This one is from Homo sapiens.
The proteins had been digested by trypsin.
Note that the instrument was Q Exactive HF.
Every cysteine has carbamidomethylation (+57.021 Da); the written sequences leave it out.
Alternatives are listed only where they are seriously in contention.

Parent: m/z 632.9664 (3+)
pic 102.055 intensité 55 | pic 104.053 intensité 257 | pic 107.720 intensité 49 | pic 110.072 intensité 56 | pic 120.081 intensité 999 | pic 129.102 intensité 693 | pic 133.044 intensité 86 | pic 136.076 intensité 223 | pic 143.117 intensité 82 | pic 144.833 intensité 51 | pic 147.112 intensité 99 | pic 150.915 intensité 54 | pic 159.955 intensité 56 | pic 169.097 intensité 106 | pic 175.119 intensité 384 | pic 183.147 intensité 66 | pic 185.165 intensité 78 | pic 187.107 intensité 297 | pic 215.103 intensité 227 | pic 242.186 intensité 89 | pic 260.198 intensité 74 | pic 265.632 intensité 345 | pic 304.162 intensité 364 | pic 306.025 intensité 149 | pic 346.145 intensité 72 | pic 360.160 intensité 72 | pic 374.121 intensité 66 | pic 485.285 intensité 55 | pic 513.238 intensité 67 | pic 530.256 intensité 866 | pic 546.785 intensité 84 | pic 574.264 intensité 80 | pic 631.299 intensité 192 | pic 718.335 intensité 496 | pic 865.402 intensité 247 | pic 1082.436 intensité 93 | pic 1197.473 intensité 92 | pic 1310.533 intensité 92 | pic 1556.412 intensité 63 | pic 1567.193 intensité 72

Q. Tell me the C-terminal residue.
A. It is arginine (R).

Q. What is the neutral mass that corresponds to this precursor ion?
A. Applying (m/z − 1.00728) × 3 yields 1895.877 Da.

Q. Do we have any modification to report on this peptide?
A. No, there is none to report.

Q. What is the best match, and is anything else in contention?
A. VDMLKLDGCFSTPEER, confident

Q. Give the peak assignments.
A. 120.081 imm. F, 530.256 y4, 718.335 y6, 175.119 y1, 304.162 y2, 265.632 y4++, 187.107 a2, 104.053 imm. M, 865.402 y7, 215.103 b2, 631.299 y5, 1197.473 y10, 242.186 internal LK, 133.044 imm. C(cam), 360.160 internal DML, 346.145 b3, 513.238 y4-NH3, 102.055 imm. E

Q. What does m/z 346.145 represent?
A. The ion b3 gives the peak at m/z 346.145; it corresponds to the first 3 residues (VDM), charge 1+.

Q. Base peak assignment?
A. m/z 120.081 is assigned as imm. F, that is, the immonium ion of phenylalanine.

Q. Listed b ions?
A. b2 and b3.